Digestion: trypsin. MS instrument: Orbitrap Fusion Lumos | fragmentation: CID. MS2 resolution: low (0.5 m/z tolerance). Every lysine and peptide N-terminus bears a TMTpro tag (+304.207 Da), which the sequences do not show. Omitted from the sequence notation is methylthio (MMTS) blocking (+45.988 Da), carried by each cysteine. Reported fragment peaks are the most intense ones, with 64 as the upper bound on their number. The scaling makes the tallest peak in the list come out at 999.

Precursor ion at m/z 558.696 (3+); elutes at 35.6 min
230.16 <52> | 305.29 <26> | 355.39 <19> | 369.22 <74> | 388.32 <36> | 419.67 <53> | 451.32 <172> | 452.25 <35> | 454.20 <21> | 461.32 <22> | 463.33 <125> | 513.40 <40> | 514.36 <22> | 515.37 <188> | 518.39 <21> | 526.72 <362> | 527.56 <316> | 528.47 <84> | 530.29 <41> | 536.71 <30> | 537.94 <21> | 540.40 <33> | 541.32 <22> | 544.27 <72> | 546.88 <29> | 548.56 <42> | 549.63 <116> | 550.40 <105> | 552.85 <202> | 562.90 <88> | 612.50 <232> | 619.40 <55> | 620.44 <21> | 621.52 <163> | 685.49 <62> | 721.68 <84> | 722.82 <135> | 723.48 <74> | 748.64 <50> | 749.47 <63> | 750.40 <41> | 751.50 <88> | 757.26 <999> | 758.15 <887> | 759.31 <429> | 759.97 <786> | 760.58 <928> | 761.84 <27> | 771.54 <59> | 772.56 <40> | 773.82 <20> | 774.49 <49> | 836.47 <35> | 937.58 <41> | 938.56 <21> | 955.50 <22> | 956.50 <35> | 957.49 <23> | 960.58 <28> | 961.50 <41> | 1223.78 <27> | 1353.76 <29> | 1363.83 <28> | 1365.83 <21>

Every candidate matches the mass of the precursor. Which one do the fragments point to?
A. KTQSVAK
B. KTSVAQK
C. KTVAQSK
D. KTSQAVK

Answer: D
Match counts for b and y ions: 9 for A, 10 for B, 8 for C and 13 for D.

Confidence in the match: secure
Matched peaks: 612.50: b6^2, 552.85: precursor-H2O^3, 451.32: y1, 621.52: y3, 463.33: b3^2, 562.90: b5^2, 369.22: b1^2, 749.47: y4, 937.58: y6, 836.47: y5, 452.25: y1 13C, 1223.78: b6, 938.56: y6 13C